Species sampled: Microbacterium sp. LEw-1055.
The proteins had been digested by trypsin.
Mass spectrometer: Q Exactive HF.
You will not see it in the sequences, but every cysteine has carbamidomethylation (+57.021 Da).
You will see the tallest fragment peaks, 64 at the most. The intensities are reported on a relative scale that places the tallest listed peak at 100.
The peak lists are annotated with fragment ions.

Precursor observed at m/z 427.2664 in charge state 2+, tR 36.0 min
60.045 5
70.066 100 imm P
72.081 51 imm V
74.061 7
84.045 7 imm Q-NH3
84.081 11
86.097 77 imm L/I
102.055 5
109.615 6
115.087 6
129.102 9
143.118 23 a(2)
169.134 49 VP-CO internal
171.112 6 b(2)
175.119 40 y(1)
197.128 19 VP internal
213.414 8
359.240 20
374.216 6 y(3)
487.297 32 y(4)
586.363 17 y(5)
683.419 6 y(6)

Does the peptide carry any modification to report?
No, none to report.

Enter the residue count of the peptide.
8 amino acid residues.

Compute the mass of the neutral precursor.
That works out to 852.518 Da: (m/z − 1.00728) × 2.

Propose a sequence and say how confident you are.
AVPVLQAR - 0.99

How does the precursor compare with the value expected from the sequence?
The calculated m/z comes out at 427.2663, for an error of +0.1 ppm.

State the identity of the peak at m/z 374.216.
The peak at m/z 374.216 belongs to y(3), i.e. the last 3 residues (QAR), charge 1+.

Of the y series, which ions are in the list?
y1, y3, y4, y5 and y6.